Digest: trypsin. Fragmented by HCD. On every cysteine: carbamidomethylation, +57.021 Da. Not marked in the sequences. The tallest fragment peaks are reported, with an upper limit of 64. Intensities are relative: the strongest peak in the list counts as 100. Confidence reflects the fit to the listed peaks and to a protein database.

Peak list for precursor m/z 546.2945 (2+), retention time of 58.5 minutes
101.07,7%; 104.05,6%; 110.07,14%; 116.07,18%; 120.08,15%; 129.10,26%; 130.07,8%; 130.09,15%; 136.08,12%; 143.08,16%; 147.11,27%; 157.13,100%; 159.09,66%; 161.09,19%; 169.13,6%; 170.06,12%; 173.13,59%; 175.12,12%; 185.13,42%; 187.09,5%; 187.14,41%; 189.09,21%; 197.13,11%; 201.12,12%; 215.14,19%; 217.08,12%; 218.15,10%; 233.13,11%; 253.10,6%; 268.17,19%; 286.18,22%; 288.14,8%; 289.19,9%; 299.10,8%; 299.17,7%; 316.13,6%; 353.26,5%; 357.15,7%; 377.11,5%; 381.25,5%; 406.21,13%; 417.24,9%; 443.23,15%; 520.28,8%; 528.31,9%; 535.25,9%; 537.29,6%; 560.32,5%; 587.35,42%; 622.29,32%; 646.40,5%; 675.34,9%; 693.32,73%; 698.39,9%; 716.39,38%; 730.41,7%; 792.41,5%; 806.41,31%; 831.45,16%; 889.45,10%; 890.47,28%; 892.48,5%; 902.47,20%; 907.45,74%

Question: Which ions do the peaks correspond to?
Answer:
147.11  y1
406.21  y3
535.25  y4
622.29  y5
693.32  y6
806.41  y7
907.45  y8
185.13  b2
286.18  b3
129.10  y1-H2O
130.09  y1-NH3
889.45  y8-H2O
268.17  b3-H2O
381.25  b4-H2O
157.13  a2
537.29  p-H2O++
377.11  internal-SEC

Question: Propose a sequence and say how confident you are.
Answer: AITLASECVK (0.99)